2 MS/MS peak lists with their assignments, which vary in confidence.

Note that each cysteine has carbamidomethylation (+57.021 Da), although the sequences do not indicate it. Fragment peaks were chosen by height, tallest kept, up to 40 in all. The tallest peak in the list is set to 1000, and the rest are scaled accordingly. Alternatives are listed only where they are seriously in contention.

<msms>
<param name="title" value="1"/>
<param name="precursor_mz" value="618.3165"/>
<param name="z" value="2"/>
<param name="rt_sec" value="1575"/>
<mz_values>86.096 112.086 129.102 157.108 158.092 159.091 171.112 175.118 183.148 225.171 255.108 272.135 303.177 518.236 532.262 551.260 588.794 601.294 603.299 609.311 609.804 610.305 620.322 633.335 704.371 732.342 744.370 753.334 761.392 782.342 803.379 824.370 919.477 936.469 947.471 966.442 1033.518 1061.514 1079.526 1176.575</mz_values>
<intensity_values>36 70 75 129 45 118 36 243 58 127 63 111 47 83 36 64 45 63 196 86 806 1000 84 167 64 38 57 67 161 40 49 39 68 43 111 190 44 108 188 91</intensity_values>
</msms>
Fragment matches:
- 175.118: y1 +R
- 532.262: y4 +GWN
- 603.299: y5 +A
- 732.342: y6 +E
- 803.379: y7 +A
- 966.442: y8 +Y
- 1079.526: y9 +I
- 633.335: b5
- 704.371: b6 +A
- 761.392: b7 +G
- 947.471: b8 +W
- 1061.514: b9 +N
- 157.108: y1-H2O
- 158.092: y1-NH3
- 272.135: y2-NH3
- 744.370: b7-NH3
- 919.477: a8
- 1033.518: a9
- 609.311: p-H2O^2
- 609.804: p-NH3^2
- 86.096: imm L/I
- 112.086: imm R-NH3
- 159.091: imm W
- 610.305: p-NH3^2 M+1
Sequence: RIYAEAGWNR
Certainty: about even, 50%
Next best: RLYAEAGWNR (about even, 50%)
Observed mass: 1234.618 Da

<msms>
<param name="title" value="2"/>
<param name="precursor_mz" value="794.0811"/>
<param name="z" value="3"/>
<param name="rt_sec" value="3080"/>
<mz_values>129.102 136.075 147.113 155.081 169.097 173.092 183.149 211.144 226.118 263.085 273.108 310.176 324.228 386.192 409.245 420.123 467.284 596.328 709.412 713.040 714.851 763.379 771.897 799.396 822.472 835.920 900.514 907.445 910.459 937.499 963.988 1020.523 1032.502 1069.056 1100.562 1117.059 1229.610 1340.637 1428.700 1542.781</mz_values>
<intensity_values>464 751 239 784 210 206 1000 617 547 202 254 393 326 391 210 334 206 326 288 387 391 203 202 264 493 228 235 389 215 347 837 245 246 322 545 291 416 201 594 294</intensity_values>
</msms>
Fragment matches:
- 147.113: y1 +K
- 310.176: y2 +Y
- 409.245: y3 +V
- 822.472: y7
- 937.499: y8 +D
- 1100.562: y9 +Y
- 1229.610: y10 +E
- 1428.700: y12 +AQ
- 714.851: y12^2
- 835.920: y14^2 +EI
- 907.445: y15^2 +E(+14.02)
- 963.988: y16^2 +L
- 1020.523: y17^2 +I
- 1069.056: y18^2 +P
- 713.040: y18^3
- 173.092: b2 +AT
- 129.102: y1-H2O
- 1340.637: y11-NH3
- 155.081: b2-H2O
- 226.118: b3-H2O
- 169.097: internal AP
- 183.149: internal PI-CO
- 211.144: internal PI
- 273.108: internal E(+14.02)E
- 324.228: internal PIL
- 386.192: internal LE(+14.02)E
- 467.284: internal PILE(+14.02)
- 596.328: internal PILE(+14.02)E
- 709.412: internal PILE(+14.02)EI
- 136.075: imm Y
Sequence: ATAPILE(+14.02)EIAQEYDGKIDVYK
Certainty: more likely than not, 80%
Next best: ATAPILEE(+14.02)IAQEYDGKIDVYK (less likely, 10%)
Protein: Thioredoxin (trxA, A0A2G8I7N2) | Observed mass: 2379.221 Da

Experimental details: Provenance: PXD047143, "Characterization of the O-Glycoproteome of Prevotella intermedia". The analysed material came from Prevotella intermedia ATCC 25611 = DSM 20706. Conditions of this sample: strain: ATCC 25611. Peptides were produced with trypsin as the protease. The mass spectrometer used for acquisition was Orbitrap Fusion Lumos.